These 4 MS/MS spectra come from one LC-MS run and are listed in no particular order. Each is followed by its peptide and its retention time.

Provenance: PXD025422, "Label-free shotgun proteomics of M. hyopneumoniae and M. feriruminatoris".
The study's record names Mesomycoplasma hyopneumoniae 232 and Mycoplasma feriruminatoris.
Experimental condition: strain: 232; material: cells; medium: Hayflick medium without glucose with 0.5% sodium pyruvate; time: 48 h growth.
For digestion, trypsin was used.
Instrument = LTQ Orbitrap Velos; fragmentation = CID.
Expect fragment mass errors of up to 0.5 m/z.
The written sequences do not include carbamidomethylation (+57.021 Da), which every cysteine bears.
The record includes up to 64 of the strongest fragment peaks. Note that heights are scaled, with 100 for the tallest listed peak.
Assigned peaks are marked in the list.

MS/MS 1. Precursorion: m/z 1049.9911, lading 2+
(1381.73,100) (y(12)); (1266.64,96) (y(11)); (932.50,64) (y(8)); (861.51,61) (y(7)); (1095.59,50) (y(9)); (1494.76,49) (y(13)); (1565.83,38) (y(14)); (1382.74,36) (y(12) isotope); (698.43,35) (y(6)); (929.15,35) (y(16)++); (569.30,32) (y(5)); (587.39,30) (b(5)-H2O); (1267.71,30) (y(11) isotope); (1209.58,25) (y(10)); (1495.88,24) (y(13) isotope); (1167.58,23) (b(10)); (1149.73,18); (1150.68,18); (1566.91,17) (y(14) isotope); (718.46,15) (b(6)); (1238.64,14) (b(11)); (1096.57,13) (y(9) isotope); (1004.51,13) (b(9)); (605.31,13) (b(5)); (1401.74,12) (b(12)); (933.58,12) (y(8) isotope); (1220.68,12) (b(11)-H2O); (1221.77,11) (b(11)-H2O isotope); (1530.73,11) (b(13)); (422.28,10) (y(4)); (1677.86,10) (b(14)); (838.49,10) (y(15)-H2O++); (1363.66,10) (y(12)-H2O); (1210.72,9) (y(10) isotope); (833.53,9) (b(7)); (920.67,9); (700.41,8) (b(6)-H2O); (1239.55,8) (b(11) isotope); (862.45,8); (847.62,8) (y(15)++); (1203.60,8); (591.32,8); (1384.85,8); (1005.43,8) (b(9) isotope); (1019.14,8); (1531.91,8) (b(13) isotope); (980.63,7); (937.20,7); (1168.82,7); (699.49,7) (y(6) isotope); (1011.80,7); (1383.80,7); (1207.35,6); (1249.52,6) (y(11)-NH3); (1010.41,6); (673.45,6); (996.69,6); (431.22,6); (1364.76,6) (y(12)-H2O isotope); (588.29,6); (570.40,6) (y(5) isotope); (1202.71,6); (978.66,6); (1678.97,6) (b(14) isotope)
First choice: EIYQALDGNYAYEFGAFK
Confidence: 99%
tR = 94.0 min

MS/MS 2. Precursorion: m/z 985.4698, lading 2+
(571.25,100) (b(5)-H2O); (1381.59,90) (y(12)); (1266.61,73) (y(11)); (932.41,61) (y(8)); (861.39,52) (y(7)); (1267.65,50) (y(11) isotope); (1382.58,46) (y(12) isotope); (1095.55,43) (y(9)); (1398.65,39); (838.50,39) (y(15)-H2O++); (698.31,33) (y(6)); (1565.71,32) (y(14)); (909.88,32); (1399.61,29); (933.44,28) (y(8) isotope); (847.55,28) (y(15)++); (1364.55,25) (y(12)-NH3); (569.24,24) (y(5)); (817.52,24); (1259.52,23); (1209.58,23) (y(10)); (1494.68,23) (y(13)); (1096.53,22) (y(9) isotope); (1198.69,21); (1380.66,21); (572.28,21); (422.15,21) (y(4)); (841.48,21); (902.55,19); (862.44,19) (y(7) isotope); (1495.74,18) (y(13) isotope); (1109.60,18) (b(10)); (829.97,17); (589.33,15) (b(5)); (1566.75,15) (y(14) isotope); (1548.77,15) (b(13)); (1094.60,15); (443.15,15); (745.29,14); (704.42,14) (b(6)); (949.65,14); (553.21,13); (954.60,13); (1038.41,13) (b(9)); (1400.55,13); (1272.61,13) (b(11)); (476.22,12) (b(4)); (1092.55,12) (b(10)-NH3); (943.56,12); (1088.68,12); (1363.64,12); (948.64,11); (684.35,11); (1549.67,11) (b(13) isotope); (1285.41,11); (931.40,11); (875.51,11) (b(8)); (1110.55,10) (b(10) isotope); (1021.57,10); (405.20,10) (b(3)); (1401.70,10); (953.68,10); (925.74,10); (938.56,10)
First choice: IYQALDGNYAYEFGAFK
Confidence: 99%
tR = 90.2 min

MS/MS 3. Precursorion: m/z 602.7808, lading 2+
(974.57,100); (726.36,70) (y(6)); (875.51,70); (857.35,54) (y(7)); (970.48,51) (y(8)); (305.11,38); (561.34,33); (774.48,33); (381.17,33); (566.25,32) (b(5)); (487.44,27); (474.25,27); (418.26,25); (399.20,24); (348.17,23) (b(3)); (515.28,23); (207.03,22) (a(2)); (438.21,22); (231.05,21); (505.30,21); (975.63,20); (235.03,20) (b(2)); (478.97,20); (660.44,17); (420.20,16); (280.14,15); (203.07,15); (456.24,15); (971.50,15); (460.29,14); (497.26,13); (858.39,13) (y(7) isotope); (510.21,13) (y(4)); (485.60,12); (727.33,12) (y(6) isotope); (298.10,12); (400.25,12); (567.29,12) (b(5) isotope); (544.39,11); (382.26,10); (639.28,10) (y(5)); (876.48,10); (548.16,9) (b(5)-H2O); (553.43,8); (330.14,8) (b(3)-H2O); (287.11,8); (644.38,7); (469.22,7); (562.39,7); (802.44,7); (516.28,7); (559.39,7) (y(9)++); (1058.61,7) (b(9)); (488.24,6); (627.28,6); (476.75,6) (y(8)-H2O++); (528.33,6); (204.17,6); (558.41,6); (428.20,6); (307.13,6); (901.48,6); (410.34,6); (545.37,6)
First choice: SFLMSEFESK
Confidence: 99%
tR = 78.8 min

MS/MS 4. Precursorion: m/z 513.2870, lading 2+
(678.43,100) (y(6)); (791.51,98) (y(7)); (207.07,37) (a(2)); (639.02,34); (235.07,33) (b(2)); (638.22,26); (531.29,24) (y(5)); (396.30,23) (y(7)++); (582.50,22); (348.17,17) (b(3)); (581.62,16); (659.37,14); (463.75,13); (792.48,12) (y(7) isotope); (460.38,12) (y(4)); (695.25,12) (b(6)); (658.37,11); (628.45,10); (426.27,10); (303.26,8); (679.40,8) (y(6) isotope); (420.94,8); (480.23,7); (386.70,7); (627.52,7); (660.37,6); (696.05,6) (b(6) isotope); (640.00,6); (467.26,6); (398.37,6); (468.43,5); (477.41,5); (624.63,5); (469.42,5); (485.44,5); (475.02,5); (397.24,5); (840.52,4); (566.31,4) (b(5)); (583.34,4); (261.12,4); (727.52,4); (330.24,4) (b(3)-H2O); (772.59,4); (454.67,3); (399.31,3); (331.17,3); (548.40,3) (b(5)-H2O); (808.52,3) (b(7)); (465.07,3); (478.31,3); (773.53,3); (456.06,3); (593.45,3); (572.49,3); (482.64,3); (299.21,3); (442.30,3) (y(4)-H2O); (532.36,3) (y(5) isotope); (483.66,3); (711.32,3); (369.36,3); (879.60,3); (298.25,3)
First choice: SFIFAEIAK
Confidence: 99%
tR = 83.0 min